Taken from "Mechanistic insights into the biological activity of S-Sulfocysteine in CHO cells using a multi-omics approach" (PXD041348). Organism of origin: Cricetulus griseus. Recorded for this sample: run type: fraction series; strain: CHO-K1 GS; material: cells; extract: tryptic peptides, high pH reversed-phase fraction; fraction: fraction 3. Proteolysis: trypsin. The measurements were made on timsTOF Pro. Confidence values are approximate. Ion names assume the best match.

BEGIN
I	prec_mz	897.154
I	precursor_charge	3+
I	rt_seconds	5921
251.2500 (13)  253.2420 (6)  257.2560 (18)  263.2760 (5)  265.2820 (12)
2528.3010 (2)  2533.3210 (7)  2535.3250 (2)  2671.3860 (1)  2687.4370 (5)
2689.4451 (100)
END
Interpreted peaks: 2689.45 parent
Best hit: (ac)-AC(cam)ARPLISVYSEK(tmtpro)GESSGK(tmtpro) [60%]
Observed mass: 2688.440 Da